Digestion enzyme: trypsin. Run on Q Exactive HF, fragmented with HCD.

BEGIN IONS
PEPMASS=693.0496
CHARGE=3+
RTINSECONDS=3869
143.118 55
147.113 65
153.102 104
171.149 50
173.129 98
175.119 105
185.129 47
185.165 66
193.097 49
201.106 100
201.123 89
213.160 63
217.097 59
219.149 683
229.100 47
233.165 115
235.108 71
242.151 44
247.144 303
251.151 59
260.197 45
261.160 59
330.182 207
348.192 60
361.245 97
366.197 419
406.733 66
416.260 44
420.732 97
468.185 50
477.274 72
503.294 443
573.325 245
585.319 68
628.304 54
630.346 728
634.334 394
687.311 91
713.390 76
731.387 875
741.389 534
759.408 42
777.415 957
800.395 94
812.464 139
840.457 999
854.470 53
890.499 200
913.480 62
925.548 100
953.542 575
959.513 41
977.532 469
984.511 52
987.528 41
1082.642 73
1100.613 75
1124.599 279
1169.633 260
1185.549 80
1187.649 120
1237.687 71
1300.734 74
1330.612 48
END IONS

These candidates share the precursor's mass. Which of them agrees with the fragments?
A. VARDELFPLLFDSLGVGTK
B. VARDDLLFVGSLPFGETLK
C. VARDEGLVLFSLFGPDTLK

Final answer: C, VARDEGLVLFSLFGPDTLK. Matched b and y ions stand at 1 for A, 3 for B and 19 for C.

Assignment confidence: near certain, 99%
Fragment annotation: a2 at 143.118 | y1 at 147.113 | b2-H2O at 153.102 | int. SL-CO at 173.129 | int. LV-CO at 185.165 | int. SL at 201.123 | int. LV at 213.160 | int. FS-H2O at 217.097 | int. LF-CO at 233.165 | int. FS at 235.108 | y2 at 260.197 | int. LF at 261.160 | int. LFS-H2O at 330.182 | int. LFS at 348.192 | y3 at 361.245 | b8++ at 420.732 | b9++ at 477.274 | y5 at 573.325 | b11-H2O++ at 585.319 | b6 at 628.304 | y6 at 630.346 | a7 at 713.390 | b7 at 741.389 | y7-H2O at 759.408 | y7 at 777.415 | a8 at 812.464 | b8 at 840.457 | y8 at 890.499 | a9 at 925.548 | b9 at 953.542 | y9-H2O at 959.513 | y9 at 977.532 | b10 at 1100.613 | y10 at 1124.599 | b11-H2O at 1169.633 | b11 at 1187.649 | y11 at 1237.687 | b12 at 1300.734